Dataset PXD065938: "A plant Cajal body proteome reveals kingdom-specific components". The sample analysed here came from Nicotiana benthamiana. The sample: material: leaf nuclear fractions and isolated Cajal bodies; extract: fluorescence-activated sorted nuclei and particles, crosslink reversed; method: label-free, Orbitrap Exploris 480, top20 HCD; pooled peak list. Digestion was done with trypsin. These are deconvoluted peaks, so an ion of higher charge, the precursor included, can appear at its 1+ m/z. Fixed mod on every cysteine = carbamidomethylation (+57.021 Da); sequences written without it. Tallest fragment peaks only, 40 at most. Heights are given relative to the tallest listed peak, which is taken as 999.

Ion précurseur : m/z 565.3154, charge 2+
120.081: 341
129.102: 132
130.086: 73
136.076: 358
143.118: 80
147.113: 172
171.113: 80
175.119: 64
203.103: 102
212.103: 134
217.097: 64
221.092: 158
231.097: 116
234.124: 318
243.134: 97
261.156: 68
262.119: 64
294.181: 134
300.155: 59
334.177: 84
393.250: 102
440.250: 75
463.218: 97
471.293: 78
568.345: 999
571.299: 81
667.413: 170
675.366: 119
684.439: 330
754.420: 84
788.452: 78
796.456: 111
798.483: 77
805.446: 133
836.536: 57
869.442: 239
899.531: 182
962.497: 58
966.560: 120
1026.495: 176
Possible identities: {"YGLEVPPLNK": "99%"}
Modifications: none
Formula: C53H84N12O15
Monoisotopic mass: 1128.6179 Da
Error: -1.5 ppm
Intensity explained: 51%
Cleavages seen: 8 of 9
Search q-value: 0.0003
What each peak is:
129.102  y1-H2O
130.086  y1-NH3
136.076  imm. Y
143.118  internal GL-CO
147.113  y1
171.113  internal GL
221.092  b2
243.134  internal LE
261.156  y2
294.181  internal VPP
300.155  internal GLE
334.177  b3
463.218  b4
471.293  y4
568.345  y5
667.413  y6
796.456  y7
966.560  y9